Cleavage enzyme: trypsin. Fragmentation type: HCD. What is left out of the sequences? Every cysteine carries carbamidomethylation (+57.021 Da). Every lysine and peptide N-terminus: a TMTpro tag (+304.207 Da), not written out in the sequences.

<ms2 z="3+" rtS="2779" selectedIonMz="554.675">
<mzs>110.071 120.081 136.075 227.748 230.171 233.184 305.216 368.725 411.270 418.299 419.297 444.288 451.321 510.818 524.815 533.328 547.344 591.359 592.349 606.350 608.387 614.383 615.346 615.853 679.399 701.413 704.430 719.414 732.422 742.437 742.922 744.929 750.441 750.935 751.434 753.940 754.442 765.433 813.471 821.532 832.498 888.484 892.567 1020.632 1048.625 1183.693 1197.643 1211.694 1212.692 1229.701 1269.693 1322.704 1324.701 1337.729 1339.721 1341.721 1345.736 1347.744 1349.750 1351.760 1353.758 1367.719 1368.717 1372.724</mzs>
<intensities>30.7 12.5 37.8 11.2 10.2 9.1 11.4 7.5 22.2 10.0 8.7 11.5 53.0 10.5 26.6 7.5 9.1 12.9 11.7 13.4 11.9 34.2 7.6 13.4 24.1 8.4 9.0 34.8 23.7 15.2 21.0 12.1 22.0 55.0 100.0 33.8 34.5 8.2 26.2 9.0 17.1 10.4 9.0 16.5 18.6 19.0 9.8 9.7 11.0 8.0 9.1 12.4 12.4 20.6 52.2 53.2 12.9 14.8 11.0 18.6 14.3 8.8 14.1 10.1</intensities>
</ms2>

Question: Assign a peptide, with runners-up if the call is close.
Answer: RFQIAQYK
Certainty: 0.90

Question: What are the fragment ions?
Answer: F immonium = 120.081; Y immonium = 136.075; intact tag = 305.216; b3++ = 368.725; y1 = 451.321; b6++ = 524.815; b2-NH3 = 591.359; b7++ = 606.350; b2 = 608.387; y2 = 614.383; b3-NH3 = 719.414; y3 = 742.437; y4 = 813.471; b4-NH3 = 832.498; a6 = 1020.632; b6 = 1048.625; a7 = 1183.693; b7 = 1211.694; b7 iso1 = 1212.692

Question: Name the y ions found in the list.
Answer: y1, y2, y3 and y4.

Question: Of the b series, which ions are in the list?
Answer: b2, b3, b6 and b7.

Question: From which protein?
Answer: Thymidine kinase, cytosolic (TK1, P04183), residues 42 to 49.

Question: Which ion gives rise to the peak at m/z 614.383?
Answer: The m/z 614.383 peak is y2, meaning the last 2 residues (YK), charge 1+.